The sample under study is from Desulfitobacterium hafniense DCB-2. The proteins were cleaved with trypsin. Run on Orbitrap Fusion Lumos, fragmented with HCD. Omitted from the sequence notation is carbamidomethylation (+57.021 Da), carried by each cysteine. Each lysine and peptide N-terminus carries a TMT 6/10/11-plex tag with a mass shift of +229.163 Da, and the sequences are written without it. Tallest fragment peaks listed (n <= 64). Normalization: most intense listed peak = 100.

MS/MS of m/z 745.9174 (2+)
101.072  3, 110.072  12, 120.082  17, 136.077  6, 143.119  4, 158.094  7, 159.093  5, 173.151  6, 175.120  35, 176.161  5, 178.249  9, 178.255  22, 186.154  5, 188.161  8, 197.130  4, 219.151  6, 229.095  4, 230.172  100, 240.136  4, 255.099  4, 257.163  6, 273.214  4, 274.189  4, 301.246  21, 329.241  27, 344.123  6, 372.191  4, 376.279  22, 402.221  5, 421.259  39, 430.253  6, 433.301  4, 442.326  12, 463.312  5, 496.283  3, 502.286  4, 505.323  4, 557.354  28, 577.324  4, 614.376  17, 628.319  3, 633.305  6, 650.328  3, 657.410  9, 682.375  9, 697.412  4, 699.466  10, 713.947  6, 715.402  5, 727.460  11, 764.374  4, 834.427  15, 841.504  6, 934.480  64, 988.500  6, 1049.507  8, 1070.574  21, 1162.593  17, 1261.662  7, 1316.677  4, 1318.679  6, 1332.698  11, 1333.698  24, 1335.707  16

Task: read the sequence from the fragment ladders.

With a charge of 2+, the precursor at m/z 745.9174 amounts to 1489.820 Da as a neutral molecule.

y ladder (C-terminus first), start = water + proton (19.018):
y1 175.120: +156.102 = R
y2 274.189: +99.069 = V
y3 421.259: +147.070 = F
y5 650.328: +229.069 = a gap that could be D + N
y6 764.374: +114.046 = N
y8 934.480: +170.106 = a gap that could be A + V, or G + L/I
y9 1049.507: +115.027 = D
y10 1162.593: +113.086 = L/I
Gap between the last y ion and the whole peptide (MH+): 328.23 = V with the terminal +229.16

Beginning at a proton (1.007), read the b ions from the N-terminus:
b1 329.241: +328.234 = V with the terminal +229.16
b2 442.326: +113.085 = L/I
b3 557.354: +115.028 = D
b4 614.376: +57.022 = G
b5 727.460: +113.084 = L/I
b6 841.504: +114.044 = N
b8 1070.574: +229.070 = a gap that could be D + N
Step from the last b ion to MH+ less water: 402.24 = a gap (residues unknown)

Result: VLDGLN<gap 229.070>FVR, incomplete where a mass is shown. L stands for leucine or isoleucine, which have the same mass.

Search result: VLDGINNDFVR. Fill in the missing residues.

Gap 229.070 -> ND (229.070)
The whole peptide comes to 1489.809 Da, against 1489.820 measured.

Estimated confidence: firm
Peak annotations: 120.082 (F immonium); 158.094 (y1-NH3); 175.120 (y1); 229.095 (internal NN); 230.172 (whole tag); 257.163 (y2-NH3); 274.189 (y2); 301.246 (a1); 329.241 (b1); 344.123 (internal NND); 421.259 (y3); 442.326 (b2); 557.354 (b3); 614.376 (b4); 633.305 (y5-NH3); 650.328 (y5); 699.466 (a5); 727.460 (b5); 764.374 (y6); 841.504 (b6); 934.480 (y8); 1049.507 (y9); 1070.574 (b8); 1162.593 (y10)